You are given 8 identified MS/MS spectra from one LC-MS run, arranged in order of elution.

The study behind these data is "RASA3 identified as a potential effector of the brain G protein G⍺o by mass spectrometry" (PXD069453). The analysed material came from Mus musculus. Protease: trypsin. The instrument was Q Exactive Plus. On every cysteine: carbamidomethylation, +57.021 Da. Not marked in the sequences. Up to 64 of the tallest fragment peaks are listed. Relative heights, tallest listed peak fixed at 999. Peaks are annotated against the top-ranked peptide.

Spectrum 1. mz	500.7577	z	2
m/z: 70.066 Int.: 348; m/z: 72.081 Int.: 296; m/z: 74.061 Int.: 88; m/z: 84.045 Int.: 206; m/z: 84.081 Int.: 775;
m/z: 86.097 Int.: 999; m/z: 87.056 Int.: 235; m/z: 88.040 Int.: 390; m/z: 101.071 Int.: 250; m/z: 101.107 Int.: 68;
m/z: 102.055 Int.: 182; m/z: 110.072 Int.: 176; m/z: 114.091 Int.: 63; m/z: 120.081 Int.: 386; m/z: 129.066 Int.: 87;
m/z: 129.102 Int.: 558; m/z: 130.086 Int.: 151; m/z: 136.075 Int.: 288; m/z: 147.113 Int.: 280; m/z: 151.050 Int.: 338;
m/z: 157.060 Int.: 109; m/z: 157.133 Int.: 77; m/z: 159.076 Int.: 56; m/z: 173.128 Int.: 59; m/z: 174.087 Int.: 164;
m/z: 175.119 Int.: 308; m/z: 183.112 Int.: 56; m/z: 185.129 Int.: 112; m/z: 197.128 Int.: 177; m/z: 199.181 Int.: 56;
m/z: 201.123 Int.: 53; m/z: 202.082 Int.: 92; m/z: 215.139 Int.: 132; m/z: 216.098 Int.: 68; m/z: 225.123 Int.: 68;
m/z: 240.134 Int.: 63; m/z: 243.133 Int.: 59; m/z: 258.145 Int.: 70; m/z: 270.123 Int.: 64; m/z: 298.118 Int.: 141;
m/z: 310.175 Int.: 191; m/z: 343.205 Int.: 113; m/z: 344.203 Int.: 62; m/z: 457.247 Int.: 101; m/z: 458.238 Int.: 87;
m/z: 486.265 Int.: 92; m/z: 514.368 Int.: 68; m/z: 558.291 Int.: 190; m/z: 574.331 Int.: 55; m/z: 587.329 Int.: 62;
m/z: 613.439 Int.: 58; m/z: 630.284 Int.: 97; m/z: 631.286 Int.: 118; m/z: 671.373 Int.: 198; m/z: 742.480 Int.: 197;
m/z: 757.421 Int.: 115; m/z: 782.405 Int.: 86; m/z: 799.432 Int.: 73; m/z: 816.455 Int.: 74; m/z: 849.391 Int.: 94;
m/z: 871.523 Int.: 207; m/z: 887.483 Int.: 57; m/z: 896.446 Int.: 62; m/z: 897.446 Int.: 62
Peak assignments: 147.11 is y1, 310.18 is y2, 457.25 is y3, 558.29 is y4, 671.37 is y5, 799.43 is y6, 202.08 is b2, 129.10 is y1-H2O, 130.09 is y1-NH3, 782.41 is y6-NH3, 87.06 is a1, 174.09 is a2, 74.06 is immonium T, 84.05 is immonium Q-NH3, 84.08 is immonium K-NH3, 86.10 is immonium L/I, 101.07 is immonium Q, 101.11 is immonium K, 120.08 is immonium F, 136.08 is immonium Y
Match: NSQLTFYK (confidence 0.99)
Modified residues: none; Formula: C46H69N11O14; Precursor mass error: -1.7 ppm; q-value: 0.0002; Protein's organism: Mus musculus; Order taken from the database: N1-S2
Likely co-fragmented peptide: KEEVLILR/2 at m/z 500.31, with 175.12 is y1, 258.15 is b2, 514.37 is y4, 613.44 is y5, 742.48 is y6, 871.52 is y7

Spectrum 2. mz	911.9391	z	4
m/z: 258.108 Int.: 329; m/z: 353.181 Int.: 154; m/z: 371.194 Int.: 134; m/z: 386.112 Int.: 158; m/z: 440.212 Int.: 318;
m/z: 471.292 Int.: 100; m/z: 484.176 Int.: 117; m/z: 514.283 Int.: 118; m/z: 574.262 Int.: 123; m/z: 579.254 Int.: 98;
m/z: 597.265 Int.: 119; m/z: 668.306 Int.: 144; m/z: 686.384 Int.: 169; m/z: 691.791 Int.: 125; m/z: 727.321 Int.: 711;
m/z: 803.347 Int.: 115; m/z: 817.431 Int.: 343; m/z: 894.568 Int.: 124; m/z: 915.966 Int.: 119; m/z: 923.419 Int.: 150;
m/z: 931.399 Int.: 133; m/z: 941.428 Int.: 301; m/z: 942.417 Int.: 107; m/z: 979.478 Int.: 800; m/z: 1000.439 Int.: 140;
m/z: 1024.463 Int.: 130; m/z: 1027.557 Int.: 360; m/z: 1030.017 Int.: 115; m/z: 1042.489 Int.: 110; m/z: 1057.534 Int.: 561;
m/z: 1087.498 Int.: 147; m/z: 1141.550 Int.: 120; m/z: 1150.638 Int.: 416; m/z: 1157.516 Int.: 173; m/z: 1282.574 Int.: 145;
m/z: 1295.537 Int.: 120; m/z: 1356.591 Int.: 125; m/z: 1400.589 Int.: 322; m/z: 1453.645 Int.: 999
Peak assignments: 471.29 is y4, 686.38 is y6, 817.43 is y7, 1027.56 is y9, 514.28 is y9 2+, 979.48 is y18 2+, 1057.53 is y20 2+, 484.18 is b5, 597.27 is b6, 941.43 is b10, 1042.49 is b11, 1157.52 is b12, 579.25 is b12 2+, 923.42 is b10-H2O, 1024.46 is b11-H2O, 1400.59 is b15-H2O
Match: SDSHGLGSSLTDSSSLGVGASCRPSSQPIMSQNLPK (confidence 0.90)
Modified residues: only the fixed ones; Formula: C148H246N46O57S2; Precursor mass error: +1.8 ppm; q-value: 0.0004; Protein's organism: Mus musculus; Order taken from the database: S1-G5, G7-L10, S13-L16, G17-V18, G19-Q27, P28-I29, S31-Q32, N33-K36

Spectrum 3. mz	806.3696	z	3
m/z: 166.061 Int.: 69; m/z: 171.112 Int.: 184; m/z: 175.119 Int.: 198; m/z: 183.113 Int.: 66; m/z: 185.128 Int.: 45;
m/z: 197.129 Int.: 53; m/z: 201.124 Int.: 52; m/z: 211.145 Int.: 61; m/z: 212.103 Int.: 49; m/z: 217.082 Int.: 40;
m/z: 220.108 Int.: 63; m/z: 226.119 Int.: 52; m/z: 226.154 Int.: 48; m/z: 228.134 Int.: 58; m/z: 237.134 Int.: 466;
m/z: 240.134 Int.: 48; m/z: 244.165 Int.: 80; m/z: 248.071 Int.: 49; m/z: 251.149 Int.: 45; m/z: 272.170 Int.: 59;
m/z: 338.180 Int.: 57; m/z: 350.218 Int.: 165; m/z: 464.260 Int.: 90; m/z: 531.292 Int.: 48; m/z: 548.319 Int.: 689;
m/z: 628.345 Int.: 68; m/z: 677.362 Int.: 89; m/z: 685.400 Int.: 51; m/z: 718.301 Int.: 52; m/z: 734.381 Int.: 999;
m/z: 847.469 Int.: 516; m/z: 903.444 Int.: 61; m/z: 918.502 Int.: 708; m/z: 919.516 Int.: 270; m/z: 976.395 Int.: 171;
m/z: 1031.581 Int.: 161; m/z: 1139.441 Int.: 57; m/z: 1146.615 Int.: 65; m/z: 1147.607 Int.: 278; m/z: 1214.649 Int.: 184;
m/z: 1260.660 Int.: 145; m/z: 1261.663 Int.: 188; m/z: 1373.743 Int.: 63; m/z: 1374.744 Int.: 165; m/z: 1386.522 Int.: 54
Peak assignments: 175.12 is y1, 338.18 is y2, 548.32 is y4, 677.36 is y5, 734.38 is y6, 847.47 is y7, 918.50 is y8, 1031.58 is y9, 718.30 is b6, 976.40 is b8, 1139.44 is b9, 1386.52 is b11, 531.29 is y4-NH3, 1260.66 is y11-H2O, 211.15 is b2-NH3, 171.11 is internal LG, 185.13 is internal IA, 248.07 is internal SC, 1261.66 is y11-H2O isotope
Match: VKEMDDEEYSCIALGEPLYR (confidence 0.99)
Modified residues: only the fixed ones; Formula: C104H161N25O37S2; Precursor mass error: -2.4 ppm; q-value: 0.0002; Order taken from the database: V1-D6, S10-C11, P17-L18

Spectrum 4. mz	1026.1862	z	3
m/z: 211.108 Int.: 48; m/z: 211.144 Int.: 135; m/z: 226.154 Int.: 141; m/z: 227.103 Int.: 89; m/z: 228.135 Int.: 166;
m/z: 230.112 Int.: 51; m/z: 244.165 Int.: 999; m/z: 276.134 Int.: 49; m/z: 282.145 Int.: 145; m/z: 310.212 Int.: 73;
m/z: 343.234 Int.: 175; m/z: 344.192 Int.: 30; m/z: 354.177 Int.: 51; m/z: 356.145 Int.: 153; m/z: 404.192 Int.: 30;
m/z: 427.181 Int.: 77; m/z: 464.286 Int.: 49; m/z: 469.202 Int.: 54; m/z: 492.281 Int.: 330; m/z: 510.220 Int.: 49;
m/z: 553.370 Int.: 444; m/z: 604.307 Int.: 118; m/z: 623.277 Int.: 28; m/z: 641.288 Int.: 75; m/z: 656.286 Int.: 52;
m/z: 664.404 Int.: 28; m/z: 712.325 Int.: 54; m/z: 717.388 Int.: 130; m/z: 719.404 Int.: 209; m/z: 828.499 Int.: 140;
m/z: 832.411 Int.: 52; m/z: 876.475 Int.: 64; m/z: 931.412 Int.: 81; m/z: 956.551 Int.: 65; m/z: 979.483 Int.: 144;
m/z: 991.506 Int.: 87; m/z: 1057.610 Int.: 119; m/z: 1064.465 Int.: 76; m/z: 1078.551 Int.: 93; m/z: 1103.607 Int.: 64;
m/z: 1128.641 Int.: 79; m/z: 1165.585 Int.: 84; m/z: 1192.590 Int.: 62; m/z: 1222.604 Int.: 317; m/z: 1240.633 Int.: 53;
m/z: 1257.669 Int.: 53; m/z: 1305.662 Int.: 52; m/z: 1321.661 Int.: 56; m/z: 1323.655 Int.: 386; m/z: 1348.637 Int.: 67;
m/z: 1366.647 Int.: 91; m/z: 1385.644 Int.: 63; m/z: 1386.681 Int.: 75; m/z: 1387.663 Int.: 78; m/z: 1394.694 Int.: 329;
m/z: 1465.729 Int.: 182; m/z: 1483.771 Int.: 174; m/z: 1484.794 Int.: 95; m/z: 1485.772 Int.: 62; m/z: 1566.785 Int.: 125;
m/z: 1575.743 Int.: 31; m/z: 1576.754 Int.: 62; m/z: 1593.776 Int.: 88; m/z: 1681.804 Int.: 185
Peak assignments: 244.17 is y2, 343.23 is y3, 553.37 is y5, 828.50 is y7, 956.55 is y8, 1057.61 is y9, 1128.64 is y10, 1257.67 is y11, 1483.77 is y13, 228.14 is b2, 719.40 is b7, 1103.61 is b11, 1305.66 is b13, 1593.78 is b16, 226.15 is y2-H2O, 664.40 is y6-NH3, 211.11 is b2-NH3, 1575.74 is b16-H2O, 1576.75 is b16-NH3, 282.15 is internal PPS, 310.21 is internal PIV, 356.15 is internal PEE, 404.19 is internal QFQ, 427.18 is internal PEEA, 492.28 is internal PPSPL, 656.29 is internal PEEATQ
Match: VQPPSPLPSSIDSNSSPEEATQFQPIVPK (confidence 0.90)
Modified residues: none; Formula: C136H214N34O47; Precursor mass error: -1.1 ppm; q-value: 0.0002; Protein's organism: Mus musculus; Order taken from the database: V1-Q2, P3-L7, P8-I11, D12-S13, N14-S16, P17-E18, F23-Q24, P25-I26, P28-K29
Likely co-fragmented peptide: GTGGVDTAATGSVFDISNLDR/2 at m/z 1026.99, with 604.31 is y5, 717.39 is y6, 832.41 is y7, 979.48 is y8, 1078.55 is y9, 1165.59 is y10, 1222.60 is y11, 1323.66 is y12, 1394.69 is y13, 1465.73 is y14, 1566.79 is y15, 1681.80 is y16

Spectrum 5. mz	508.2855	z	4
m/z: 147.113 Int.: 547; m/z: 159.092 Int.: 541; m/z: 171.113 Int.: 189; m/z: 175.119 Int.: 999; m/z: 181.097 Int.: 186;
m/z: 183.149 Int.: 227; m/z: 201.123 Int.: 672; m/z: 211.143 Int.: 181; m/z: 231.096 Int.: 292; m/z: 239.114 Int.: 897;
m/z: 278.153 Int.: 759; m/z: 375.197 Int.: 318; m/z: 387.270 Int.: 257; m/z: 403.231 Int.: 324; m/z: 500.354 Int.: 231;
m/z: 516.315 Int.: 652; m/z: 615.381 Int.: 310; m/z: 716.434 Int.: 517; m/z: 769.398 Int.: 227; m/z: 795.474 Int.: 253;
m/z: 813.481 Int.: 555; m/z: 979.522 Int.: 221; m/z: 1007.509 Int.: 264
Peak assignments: 175.12 is y1, 403.23 is y3, 516.32 is y4, 615.38 is y5, 716.43 is y6, 813.48 is y7, 239.11 is b2, 1007.51 is b9, 795.47 is y7-H2O, 183.15 is internal PL-CO, 201.12 is internal SI, 211.14 is internal PL
Match: THPRPSISMPLPTVLLDR (confidence 0.90)
Modified residues: none; Formula: C90H152N26O25S; Precursor mass error: -0.7 ppm; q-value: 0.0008; Protein's organism: Mus musculus; Order taken from the database: T1-H2, P3-M9, P10-L11, L16-D17

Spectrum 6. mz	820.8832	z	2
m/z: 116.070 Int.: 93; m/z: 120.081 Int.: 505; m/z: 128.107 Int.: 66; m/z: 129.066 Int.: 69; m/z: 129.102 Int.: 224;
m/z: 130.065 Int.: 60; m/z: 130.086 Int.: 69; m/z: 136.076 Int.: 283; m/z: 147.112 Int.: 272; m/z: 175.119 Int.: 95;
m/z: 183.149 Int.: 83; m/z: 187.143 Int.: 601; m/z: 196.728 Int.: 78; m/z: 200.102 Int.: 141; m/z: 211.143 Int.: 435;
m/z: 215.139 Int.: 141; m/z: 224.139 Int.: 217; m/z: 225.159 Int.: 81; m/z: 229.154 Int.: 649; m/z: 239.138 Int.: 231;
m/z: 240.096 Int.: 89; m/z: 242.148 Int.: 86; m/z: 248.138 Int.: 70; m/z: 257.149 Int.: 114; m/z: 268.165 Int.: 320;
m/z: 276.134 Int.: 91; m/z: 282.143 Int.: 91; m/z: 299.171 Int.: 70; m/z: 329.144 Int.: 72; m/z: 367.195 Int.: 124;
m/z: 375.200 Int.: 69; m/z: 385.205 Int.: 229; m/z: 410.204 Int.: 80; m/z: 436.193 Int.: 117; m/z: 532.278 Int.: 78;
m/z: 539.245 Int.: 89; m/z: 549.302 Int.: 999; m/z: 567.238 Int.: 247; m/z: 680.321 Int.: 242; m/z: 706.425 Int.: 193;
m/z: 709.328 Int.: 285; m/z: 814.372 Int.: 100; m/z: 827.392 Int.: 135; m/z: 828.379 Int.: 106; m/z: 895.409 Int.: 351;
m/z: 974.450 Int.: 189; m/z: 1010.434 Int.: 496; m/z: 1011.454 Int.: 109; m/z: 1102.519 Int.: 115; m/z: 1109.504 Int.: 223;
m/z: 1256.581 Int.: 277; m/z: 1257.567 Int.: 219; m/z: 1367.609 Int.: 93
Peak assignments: 175.12 is y1, 436.19 is y3, 567.24 is y4, 680.32 is y5, 827.39 is y6, 974.45 is y7, 1102.52 is y8, 282.14 is b3, 410.20 is b4, 539.25 is b5, 814.37 is b7, 120.08 is immonium F
Match: (pyro)-QVAQEQFFLMCTR (confidence 0.99)
Modified residues: cyclisation to pyroglutamate on the N-terminus; Formula: C72H109N19O21S2; Precursor mass error: +1.9 ppm; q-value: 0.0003; Protein's organism: Mus musculus; Order taken from the database: Q1-A3, C11-T12

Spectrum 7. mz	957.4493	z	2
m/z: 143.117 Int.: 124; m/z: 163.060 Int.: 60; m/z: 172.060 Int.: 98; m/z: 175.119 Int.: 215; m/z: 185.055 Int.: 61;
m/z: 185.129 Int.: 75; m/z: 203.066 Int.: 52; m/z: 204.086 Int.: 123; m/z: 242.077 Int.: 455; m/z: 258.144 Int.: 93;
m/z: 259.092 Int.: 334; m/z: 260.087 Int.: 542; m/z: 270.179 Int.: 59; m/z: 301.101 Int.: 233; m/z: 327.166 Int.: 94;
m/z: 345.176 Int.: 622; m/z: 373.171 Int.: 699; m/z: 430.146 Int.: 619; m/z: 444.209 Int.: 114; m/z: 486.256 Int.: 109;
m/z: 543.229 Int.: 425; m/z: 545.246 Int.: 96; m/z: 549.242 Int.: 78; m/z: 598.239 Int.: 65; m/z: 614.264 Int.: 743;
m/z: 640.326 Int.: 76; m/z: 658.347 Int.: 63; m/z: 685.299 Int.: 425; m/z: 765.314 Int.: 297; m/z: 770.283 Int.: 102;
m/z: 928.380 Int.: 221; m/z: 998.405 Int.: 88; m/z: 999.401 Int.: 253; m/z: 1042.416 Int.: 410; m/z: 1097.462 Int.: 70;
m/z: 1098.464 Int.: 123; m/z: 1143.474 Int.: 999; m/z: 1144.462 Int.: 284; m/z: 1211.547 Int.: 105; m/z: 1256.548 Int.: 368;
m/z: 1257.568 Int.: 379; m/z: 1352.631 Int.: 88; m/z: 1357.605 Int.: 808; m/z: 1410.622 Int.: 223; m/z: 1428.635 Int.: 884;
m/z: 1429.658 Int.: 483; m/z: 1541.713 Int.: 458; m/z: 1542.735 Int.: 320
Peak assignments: 175.12 is y1, 549.24 is y4, 765.31 is y6, 928.38 is y7, 1042.42 is y8, 1143.47 is y9, 1256.55 is y10, 1357.61 is y11, 1428.64 is y12, 1541.71 is y13, 203.07 is b2, 260.09 is b3, 373.17 is b4, 486.26 is b5, 658.35 is b7, 1410.62 is y12-H2O, 185.06 is b2-H2O, 242.08 is b3-H2O, 640.33 is b7-H2O, 345.18 is a4, 185.13 is internal IA, 258.14 is internal SGI
Match: DSGIIATLTNYSENMER (confidence 0.99)
Modified residues: none; Formula: C79H128N22O31S; Precursor mass error: +0.2 ppm; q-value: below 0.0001; Protein's organism: Mus musculus; Order taken from the database: D1-S2, S12-E13, N14-E16

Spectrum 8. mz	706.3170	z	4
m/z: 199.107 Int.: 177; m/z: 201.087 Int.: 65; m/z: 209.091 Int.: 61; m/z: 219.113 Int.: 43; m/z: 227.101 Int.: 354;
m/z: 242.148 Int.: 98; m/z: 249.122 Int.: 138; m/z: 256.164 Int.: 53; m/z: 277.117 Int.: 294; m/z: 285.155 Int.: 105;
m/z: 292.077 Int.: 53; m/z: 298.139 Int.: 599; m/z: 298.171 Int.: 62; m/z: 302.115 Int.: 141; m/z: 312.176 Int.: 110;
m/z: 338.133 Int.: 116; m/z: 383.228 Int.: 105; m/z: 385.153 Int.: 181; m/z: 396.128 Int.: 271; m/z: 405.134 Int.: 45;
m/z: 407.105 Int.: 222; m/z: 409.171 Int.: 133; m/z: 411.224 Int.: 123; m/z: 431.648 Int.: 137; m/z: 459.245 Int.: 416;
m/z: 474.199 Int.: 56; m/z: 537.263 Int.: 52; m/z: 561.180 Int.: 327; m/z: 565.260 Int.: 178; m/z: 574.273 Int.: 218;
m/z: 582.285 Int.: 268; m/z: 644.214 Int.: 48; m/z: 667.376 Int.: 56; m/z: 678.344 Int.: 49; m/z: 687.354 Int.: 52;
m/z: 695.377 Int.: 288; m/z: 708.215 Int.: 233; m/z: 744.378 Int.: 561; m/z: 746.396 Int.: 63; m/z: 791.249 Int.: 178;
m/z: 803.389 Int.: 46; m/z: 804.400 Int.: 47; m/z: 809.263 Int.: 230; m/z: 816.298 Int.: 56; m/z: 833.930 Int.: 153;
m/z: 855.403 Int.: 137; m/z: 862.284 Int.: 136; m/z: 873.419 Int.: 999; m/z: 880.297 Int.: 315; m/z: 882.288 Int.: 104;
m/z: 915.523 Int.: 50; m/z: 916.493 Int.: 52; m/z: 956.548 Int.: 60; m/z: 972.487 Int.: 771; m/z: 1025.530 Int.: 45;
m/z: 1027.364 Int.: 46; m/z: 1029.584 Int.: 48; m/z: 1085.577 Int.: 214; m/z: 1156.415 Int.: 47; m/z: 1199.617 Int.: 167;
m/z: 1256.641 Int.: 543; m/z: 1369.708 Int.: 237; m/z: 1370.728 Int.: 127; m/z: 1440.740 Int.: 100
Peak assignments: 312.18 is y2, 459.25 is y3, 574.27 is y4, 687.35 is y5, 744.38 is y6, 873.42 is y7, 972.49 is y8, 1085.58 is y9, 1199.62 is y10, 1256.64 is y11, 1369.71 is y12, 1440.74 is y13, 833.93 is y15 2+, 292.08 is b2, 407.11 is b3, 561.18 is b5, 708.22 is b6, 809.26 is b7, 880.30 is b8, 1027.36 is b9, 1156.42 is b10, 855.40 is y7-H2O, 644.21 is b6-CH4SO, 791.25 is b7-H2O, 816.30 is b8-CH4SO, 862.28 is b8-H2O, 199.11 is internal EP-CO, 201.09 is internal EA, 209.09 is internal EP-H2O, 219.11 is internal AF, 227.10 is internal EP, 242.15 is internal ALG, 249.12 is internal FE-CO, 277.12 is internal FE, 285.16 is internal LGN, 298.14 is internal PEA, 302.12 is internal PGM(ox), 411.22 is internal PEAL, 474.20 is internal PGM(ox)TA, 582.29 is internal PEALGN
Match: MCDPGM(ox)TAFEPEALGNLVEGLDFHR (confidence 0.98)
Modified residues: oxidation on M6; Formula: C121H184N32O40S3; Precursor mass error: -4.3 ppm; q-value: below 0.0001; Protein's organism: Mus musculus; Order taken from the database: M1-C2, P4-G5, P11-E12, H24-R25